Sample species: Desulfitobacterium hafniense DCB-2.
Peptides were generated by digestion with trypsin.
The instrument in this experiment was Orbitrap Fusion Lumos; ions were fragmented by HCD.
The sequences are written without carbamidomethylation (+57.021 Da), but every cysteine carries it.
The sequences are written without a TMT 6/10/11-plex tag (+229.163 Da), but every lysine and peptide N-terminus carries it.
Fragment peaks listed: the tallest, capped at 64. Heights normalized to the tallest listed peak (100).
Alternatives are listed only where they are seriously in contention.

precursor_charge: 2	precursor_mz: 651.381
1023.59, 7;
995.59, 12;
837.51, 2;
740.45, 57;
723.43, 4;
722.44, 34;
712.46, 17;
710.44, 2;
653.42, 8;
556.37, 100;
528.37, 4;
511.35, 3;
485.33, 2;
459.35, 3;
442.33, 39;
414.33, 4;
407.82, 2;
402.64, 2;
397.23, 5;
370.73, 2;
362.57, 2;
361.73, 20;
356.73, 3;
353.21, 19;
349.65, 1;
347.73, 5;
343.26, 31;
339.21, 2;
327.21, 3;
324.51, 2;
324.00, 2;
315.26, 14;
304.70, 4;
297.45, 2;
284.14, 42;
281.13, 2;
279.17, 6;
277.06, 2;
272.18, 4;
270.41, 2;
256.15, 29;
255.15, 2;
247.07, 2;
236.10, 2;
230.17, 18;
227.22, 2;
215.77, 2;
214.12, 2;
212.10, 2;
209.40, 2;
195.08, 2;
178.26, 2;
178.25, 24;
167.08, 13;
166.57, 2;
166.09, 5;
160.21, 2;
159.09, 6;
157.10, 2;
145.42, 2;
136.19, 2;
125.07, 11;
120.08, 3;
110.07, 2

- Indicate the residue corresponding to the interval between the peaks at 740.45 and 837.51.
  The separation is 97.06, consistent with proline (P) at residue mass 97.05.

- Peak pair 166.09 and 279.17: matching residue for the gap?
  Gap 113.08: leucine or isoleucine (L/I), residue mass 113.08.

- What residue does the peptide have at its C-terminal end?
  The residue is phenylalanine (F).

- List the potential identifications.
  {"IVNPSPWLF": "almost certain"}

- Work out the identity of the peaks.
  120.08 = imm F, 159.09 = imm W, 166.09 = y1, 212.10 = int(NP), 214.12 = int(VN), 230.17 = cleaved tag, 256.15 = int(PW-CO), 279.17 = y2, 284.14 = int(PW), 315.26 = a1, 343.26 = b1, 397.23 = int(PWL), 414.33 = a2, 442.33 = b2, 528.37 = a3, 556.37 = b3, 653.42 = b4, 712.46 = a5, 722.44 = b5-H2O, 723.43 = b5-NH3, 740.45 = b5, 837.51 = b6, 995.59 = a7, 1023.59 = b7

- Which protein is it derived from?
  Anthranilate synthase (Dhaf_4375, B8FVH8), residues 258 to 266.

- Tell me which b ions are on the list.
  b1, b2, b3, b4, b5, b6 and b7.

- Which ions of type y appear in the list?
  y1 and y2.